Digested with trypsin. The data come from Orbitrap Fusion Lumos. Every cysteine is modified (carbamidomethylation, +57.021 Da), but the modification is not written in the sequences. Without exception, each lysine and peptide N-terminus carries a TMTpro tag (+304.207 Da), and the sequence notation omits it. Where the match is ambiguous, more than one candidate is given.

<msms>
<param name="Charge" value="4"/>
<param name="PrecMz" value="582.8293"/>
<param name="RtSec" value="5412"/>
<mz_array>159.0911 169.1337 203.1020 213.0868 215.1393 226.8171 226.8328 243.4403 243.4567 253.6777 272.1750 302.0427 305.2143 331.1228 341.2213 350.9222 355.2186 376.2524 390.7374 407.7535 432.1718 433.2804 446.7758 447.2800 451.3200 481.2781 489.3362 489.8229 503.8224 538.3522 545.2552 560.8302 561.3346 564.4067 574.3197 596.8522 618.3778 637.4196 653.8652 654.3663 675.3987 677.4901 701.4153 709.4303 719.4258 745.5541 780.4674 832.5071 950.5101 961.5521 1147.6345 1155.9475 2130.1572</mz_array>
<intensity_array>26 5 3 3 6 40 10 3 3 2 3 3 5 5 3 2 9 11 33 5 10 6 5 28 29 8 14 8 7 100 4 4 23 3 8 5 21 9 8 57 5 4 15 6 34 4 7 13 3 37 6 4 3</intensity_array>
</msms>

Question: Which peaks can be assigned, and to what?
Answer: y1 = 451.3200; y2 = 538.3522; y3 = 637.4196; b1 = 376.2524; b2 = 489.3362; b3 = 618.3778; b4 = 719.4258; b5 = 832.5071; b6 = 961.5521; b7 = 1147.6345; y6-17 = 950.5101; b4-18 = 701.4153; TT internal = 203.1020; TL internal = 215.1393; TND internal = 331.1228; TTND internal = 432.1718; immonium W = 159.0911; cleaved tag = 305.2143

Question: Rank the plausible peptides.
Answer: ALETLEWLTTNDVSK
Assignment confidence: confident

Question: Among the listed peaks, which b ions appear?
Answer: b1, b2, b3, b4, b5, b6 and b7.

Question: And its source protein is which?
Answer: Aminomethyltransferase (gcvT, Q6MQ03), residues 61 to 75.

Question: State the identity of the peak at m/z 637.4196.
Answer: m/z 637.4196 represents y3, namely the last 3 residues (VSK), charge 1+.

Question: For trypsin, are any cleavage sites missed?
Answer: Missed cleavages: none.